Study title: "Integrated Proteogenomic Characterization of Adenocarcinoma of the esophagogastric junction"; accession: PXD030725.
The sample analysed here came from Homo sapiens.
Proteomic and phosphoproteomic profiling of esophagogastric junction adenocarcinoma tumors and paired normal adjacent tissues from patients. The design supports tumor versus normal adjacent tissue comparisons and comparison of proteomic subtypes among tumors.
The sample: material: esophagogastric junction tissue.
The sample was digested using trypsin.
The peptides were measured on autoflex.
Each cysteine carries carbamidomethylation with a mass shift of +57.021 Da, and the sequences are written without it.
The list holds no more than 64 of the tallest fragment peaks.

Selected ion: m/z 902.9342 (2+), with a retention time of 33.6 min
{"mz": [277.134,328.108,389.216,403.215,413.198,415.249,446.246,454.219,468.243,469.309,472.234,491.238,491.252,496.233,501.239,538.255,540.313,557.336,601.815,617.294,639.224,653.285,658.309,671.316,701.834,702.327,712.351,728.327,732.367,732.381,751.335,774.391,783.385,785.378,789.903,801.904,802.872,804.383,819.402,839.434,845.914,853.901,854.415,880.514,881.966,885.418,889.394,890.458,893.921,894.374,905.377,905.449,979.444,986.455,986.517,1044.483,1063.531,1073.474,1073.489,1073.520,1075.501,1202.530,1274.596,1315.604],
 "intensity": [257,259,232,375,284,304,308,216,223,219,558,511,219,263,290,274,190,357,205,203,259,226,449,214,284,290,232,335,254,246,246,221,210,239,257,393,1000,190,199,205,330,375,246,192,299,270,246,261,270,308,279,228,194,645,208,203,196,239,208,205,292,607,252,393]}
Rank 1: VTTTSIESPFNHGCVR - 0.99
Mods: only the fixed ones
Molecular formula: C76H121N23O26S
Error: -2.0 ppm
Share of listed intensity explained: 33%
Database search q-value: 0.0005
Protein match: Palmitoyltransferase ZDHHC17 (ZDHHC17, Q8IUH5)
Order not shown by the fragments: V1-T2, N11-H12, G13-R16
Explained peaks: y4 = 491.238; y7 = 889.394; y8 = 986.455; y9 = 1073.489; y10 = 1202.530; y11 = 1315.604; y11(2+) = 658.309; y12(2+) = 701.834; y14(2+) = 802.872; b4 = 403.215; b7 = 732.381; b8 = 819.402; b10 = 1063.531; b5-H2O = 472.234; prec-H2O(2+) = 893.921